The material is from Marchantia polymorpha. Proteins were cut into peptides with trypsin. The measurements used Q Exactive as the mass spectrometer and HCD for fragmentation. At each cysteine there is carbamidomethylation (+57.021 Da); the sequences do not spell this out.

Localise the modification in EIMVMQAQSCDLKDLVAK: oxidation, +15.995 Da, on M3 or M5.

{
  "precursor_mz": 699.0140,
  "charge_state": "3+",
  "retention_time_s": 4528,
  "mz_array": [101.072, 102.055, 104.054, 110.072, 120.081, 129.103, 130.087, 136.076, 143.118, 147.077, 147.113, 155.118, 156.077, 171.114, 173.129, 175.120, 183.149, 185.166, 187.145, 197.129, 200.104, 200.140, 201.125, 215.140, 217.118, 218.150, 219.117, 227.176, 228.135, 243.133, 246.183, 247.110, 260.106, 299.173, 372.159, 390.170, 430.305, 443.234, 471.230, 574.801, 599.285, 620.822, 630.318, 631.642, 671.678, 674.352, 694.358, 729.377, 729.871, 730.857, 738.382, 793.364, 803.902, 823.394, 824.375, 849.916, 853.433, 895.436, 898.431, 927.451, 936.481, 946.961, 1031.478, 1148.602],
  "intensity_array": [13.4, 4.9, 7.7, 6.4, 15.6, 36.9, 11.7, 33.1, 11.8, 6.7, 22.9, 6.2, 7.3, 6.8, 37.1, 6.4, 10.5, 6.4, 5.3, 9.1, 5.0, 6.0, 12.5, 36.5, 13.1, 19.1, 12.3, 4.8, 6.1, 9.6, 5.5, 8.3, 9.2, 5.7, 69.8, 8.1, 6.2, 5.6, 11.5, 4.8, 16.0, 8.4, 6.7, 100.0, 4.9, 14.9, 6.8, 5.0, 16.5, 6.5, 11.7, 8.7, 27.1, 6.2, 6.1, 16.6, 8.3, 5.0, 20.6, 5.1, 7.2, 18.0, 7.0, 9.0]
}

The modification resides on M3; written in full, EIM(ox)VMQAQSCDLKDLVAK. On the basis of b3 at 390.170, y14(2+) at 803.902 and y15(2+) at 853.433, the site that fits is M3, not M5.

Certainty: 0.99
Fragment assignments:
m/z 101.072: imm Q
m/z 102.055: a1
m/z 104.054: imm M
m/z 129.103: y1-H2O
m/z 130.087: y1-NH3
m/z 147.113: y1
m/z 200.140: y2-H2O
m/z 201.125: y2-NH3
m/z 215.140: a2
m/z 218.150: y2
m/z 243.133: b2
m/z 372.159: b3-H2O
m/z 390.170: b3
m/z 430.305: y4
m/z 471.230: b4-H2O
m/z 574.801: y10(2+)
m/z 630.318: y11-NH3(2+)
m/z 674.352: y12(2+)
m/z 729.377: y13-H2O(2+)
m/z 729.871: y13-NH3(2+)
m/z 738.382: y13(2+)
m/z 803.902: y14(2+)
m/z 853.433: y15(2+)
m/z 1148.602: y10